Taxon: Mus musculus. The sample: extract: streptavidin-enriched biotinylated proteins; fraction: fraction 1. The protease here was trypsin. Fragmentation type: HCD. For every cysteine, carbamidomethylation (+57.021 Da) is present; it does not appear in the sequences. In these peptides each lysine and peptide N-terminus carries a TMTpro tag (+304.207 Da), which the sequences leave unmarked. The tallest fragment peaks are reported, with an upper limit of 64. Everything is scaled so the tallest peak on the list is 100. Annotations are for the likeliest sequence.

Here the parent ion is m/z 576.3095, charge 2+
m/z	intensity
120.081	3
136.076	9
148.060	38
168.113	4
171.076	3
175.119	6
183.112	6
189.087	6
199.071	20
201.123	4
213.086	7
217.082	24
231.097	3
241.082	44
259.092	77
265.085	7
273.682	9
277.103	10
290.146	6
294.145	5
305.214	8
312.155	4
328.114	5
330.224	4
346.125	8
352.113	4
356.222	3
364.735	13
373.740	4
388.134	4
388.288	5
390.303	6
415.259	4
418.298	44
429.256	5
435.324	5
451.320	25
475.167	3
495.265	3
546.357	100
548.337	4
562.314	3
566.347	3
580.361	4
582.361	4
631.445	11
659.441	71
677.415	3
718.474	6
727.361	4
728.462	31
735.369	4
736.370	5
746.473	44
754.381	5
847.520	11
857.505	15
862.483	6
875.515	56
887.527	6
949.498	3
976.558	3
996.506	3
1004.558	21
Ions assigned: 546.357 b2, 259.092 y2-H2O, 659.441 b3, 875.515 b5, 418.298 b1, 746.473 b4, 148.060 y1, 728.462 b4-H2O, 217.082 internal-SE, 1004.558 b6, 199.071 internal-SE-H2O, 857.505 b5-H2O, 847.520 a5, 631.445 a3, 277.103 y2, 346.125 internal-SEE, 305.214 cleaved tag, 718.474 a4, 189.087 internal-SE-CO, 390.303 a1, 183.112 internal-LS-H2O, 328.114 internal-SEE-H2O, 388.134 y3-H2O, 201.123 internal-LS, 976.558 a6, 475.167 y4-H2O
Assignment: LQLSEEE
Confidence: secure
Modifications: only the fixed ones; Formula: C43[13C]7H83N9[15N]2O19; Calculated monoisotopic mass: 1150.6042 Da; Precursor error: +0.2 ppm; Backbone bonds with an ion: 6 of 6; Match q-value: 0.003; Precursor neutral mass: 1150.604 Da; Termini: one end was not made by the enzyme; Stretches of unproven order: none